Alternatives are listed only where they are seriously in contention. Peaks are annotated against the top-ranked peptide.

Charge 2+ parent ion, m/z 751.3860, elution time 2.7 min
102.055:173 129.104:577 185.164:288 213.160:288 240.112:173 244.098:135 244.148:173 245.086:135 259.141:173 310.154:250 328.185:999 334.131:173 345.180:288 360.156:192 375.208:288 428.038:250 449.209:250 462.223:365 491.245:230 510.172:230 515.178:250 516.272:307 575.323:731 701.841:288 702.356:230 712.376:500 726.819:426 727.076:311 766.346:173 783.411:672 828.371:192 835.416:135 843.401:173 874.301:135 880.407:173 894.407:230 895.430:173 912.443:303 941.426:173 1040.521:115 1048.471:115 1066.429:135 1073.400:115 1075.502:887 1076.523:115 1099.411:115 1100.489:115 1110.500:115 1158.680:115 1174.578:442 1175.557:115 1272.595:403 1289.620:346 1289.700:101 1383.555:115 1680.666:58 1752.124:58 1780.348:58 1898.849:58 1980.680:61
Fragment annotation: 102.06 is immonium E | 185.16 is a2 | 213.16 is b2 | 328.19 is b3 | 462.22 is y4 | 491.25 is int. LDVY | 575.32 is y5 | 701.84 is y12++ | 712.38 is y6 | 783.41 is y7 | 895.43 is y8-NH3 | 912.44 is y8 | 1040.52 is b9 | 1075.50 is y9 | 1174.58 is y10 | 1272.60 is y11-NH3 | 1289.62 is y11
Putative IDs: {"VLDVYEAHLSNNK": "firm"}
Modified residues: none; Mass error: +0.1 ppm; Explained intensity: 48%; Bond coverage: 9 of 12; Stretches of unproven order: S10-K13

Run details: Sample conditions: organism: Physcomitrella patens. The digestion used trypsin. Instrument used: TripleTOF 5600.